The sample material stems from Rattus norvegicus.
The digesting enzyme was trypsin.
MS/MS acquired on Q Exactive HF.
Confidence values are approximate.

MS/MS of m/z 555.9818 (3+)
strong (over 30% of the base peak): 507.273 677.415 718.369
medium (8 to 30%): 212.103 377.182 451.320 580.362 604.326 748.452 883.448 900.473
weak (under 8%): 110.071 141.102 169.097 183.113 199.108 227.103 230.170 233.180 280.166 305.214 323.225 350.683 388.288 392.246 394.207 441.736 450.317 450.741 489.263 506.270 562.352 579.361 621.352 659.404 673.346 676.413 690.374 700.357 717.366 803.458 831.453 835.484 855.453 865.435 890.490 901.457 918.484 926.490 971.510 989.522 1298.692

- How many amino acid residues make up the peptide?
  The peptide is 10 residues long.

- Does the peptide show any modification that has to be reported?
  Modified: yes (a TMTpro tag on the N-terminus and a TMTpro tag on K10).

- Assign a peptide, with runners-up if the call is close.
    (tmtpro)-SDPNLSAPEK(tmtpro) (prob. 0.99)

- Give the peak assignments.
  int(AP-28)	141.102
int(AP)	169.097
int(PE-28)	199.108
int(PN)	212.103
int(PE)	227.103
whole tag	305.214
b1	392.246
y1	451.320
b2-18	489.263
b2	507.273
y2-18	562.352
y2	580.362
b3	604.326
y3-18	659.404
y3	677.415
a4	690.374
b4-18	700.357
b4	718.369
y4	748.452
a5	803.458
b5	831.453
y5	835.484
a6	890.490
b6-18	900.473
b6-17	901.457
b6	918.484
b7-18	971.510
b7	989.522

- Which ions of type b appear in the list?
  b1, b2, b3, b4, b5, b6 and b7.

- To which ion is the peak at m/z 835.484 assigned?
  Ion: y5. m/z: 835.484. Corresponds to the last 5 residues (SAPEK), charge 1+.

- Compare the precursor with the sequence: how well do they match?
  The mass error is +0.3 ppm, as the calculated m/z is 555.9816.